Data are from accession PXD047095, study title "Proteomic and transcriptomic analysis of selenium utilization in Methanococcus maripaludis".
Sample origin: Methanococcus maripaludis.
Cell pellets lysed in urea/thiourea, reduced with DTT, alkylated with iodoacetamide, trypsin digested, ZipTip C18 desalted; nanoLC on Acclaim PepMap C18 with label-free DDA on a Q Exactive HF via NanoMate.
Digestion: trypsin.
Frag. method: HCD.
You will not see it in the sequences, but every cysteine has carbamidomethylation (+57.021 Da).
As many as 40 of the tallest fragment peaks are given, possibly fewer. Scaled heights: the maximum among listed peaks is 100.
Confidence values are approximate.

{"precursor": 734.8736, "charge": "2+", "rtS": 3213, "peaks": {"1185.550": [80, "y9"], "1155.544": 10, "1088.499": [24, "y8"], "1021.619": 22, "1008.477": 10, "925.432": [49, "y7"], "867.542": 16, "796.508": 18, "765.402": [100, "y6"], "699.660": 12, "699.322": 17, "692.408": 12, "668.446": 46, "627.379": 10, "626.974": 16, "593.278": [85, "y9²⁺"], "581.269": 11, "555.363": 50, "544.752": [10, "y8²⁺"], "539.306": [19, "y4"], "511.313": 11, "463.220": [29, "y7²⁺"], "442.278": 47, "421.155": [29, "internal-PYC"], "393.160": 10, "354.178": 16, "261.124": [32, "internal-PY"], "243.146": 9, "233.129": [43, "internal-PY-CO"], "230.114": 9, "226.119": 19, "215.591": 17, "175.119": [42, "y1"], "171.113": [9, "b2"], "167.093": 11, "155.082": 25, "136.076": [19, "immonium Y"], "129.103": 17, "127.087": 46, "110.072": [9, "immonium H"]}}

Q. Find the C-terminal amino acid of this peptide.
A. Arginine (R).

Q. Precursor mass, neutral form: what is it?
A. Neutral mass = 2 × (m/z − 1.00728) = 1467.733 Da.

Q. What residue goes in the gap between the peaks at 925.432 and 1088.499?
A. The step is 163.067; tyrosine (Y) has residue mass 163.063 and matches it.

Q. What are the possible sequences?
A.
1) IGIPYCPEHNIR | 99%

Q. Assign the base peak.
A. What appears at m/z 765.402 is y6, namely the last 6 residues (PEHNIR), charge 1+.

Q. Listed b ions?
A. b2.